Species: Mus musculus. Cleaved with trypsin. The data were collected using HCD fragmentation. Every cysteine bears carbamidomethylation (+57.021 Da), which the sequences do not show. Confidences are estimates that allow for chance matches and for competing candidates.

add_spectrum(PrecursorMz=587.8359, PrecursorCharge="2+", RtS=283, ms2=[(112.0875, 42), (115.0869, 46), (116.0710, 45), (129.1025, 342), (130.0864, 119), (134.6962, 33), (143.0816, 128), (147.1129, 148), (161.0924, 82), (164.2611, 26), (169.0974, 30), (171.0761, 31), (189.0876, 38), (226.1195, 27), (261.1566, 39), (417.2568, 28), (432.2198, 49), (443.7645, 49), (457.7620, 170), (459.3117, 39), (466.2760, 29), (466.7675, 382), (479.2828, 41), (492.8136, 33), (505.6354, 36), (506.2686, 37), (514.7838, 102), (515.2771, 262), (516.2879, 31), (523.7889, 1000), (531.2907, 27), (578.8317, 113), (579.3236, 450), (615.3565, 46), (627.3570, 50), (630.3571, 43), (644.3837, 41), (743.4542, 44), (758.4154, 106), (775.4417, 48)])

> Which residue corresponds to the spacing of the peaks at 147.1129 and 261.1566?
A gap of 114.0437 fits asparagine (N), residue mass 114.0429.

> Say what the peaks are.
y1 +K 147.1129
y2 +N 261.1566
y3 +R 417.2568
y5 +VQ 644.3837
y6 +V 743.4542
b2 +ST 189.0876
b4 +SR 432.2198
b5 +V 531.2907
b6 +V 630.3571
b7 +Q 758.4154
b8²⁺ +R 457.7620
b9²⁺ +N 514.7838
y1-H2O 129.1025
y1-NH3 130.0864
y5-NH3 627.3570
b2-H2O 171.0761
b9-NH3²⁺ 506.2686
a2 161.0924
precursor-H2O²⁺ 578.8317
precursor-NH3²⁺ 579.3236
Imm-R-NH3 112.0875

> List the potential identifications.
STSRVVQRNK
Probability: 0.99

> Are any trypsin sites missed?
2; cleavage was missed after R4 and R8.